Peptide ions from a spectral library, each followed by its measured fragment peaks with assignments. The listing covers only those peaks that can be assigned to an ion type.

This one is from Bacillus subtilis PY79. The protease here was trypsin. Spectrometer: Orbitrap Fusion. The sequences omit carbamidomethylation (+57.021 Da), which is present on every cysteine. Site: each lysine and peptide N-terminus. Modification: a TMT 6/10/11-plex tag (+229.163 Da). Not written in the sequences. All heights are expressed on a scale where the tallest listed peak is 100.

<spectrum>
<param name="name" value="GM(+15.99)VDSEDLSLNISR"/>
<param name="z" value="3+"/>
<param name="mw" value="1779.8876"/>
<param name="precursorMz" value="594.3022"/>
<masses>102.055 173.129 175.119 200.140 201.124 217.083 228.135 230.171 245.078 245.125 262.152 287.193 315.167 332.110 370.230 375.236 434.229 469.299 472.253 489.280 505.307 533.297 584.326 602.364 648.325 689.396 717.346 735.357 802.481 864.399 915.428 917.508 979.427</masses>
<heights>14 11 22 8 20 8 11 45 7 9 11 9 17 7 8 9 49 8 9 38 21 26 48 38 38 100 8 16 31 8 66 31 50</heights>
<assignment>"immonium E" "int. LS-CO" "y1" "int. LN-CO" "int. LS" "int. SE" "int. LN" "cleaved tag" "int. ED" "y2-NH3" "y2" "b1" "int. SLN" "int. DSE" "b2-CH4SO" "y3" "b2" "b3-CH4SO" "y4-NH3" "y4" "a3" "b3" "b4-CH4SO" "y5" "b4" "y6" "b5-H2O" "b5" "y7" "b6" "b7-CH4SO" "y8" "b7"</assignment>
</spectrum>
Posterior probability: 0.99

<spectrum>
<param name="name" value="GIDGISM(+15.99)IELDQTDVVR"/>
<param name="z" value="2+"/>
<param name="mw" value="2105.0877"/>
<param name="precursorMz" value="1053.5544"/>
<masses>158.093 175.119 230.171 257.161 259.197 274.188 287.192 372.282 373.257 400.277 488.284 515.304 572.325 657.415 685.410 699.378 700.370 717.391 744.446 754.433 772.442 855.479 919.475 945.502 968.563 1074.546 1097.605 1187.628 1210.685 1325.716 1357.696 1527.801</masses>
<heights>7 43 59 8 9 7 36 30 48 21 9 100 33 34 32 6 10 67 9 7 26 22 7 13 14 7 19 9 6 11 12 20</heights>
<assignment>"y1-NH3" "y1" "cleaved tag" "y2-NH3" "a1" "y2" "b1" "a2" "y3" "b2" "y4" "b3" "b4" "a5" "b5" "y6-H2O" "y6-NH3" "y6" "a6" "b6-H2O" "b6" "b7-CH4SO" "b7" "y8" "b8-CH4SO" "y9" "b9-CH4SO" "y10" "b10-CH4SO" "b11-CH4SO" "y12-CH4SO" "y14-CH4SO"</assignment>
</spectrum>
Posterior probability: 0.99

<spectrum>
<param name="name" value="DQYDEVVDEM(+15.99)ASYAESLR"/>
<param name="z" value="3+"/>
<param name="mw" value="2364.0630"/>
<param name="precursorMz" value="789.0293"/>
<masses>102.055 136.076 175.119 201.124 215.103 217.082 230.170 245.077 271.177 288.203 345.198 375.236 445.262 473.257 504.279 575.317 608.327 636.321 738.381 751.348 825.413 852.397 880.392 896.450 951.464 979.465 1078.526 1108.531 1193.555 1223.557 1322.621</masses>
<heights>6 38 14 3 3 3 26 8 4 3 9 11 4 17 6 14 5 27 18 62 29 18 100 25 13 48 9 8 9 17 6</heights>
<assignment>"immonium E" "immonium Y" "y1" "int. SL" "int. VD" "int. ES" "cleaved tag" "int. DE" "y2-NH3" "y2" "b1" "y3" "a2" "b2" "y4" "y5" "a3" "b3" "y6" "b4" "y7" "a5" "b5" "y8" "a6" "b6" "b7" "y10-CH4SO" "b8" "y11-CH4SO" "y12-CH4SO"</assignment>
</spectrum>
Posterior probability: 0.99

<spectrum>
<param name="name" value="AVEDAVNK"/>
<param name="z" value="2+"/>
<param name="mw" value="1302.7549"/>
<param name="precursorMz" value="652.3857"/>
<masses>230.170 273.213 301.207 372.281 376.276 400.276 473.293 490.319 501.325 529.319 589.388 643.874 644.346 660.425 715.384 775.453 786.457 814.452 904.495 928.496 1003.564</masses>
<heights>100 32 77 5 25 11 3 18 3 10 7 3 43 23 25 10 5 15 12 8 11</heights>
<assignment>"cleaved tag" "a1" "b1" "a2" "y1" "b2" "y2-NH3" "y2" "a3" "b3" "y3" "prec-NH3 2+" "b4" "y4" "b5" "y5" "a6" "b6" "y6" "b7" "y7"</assignment>
</spectrum>
Posterior probability: 0.99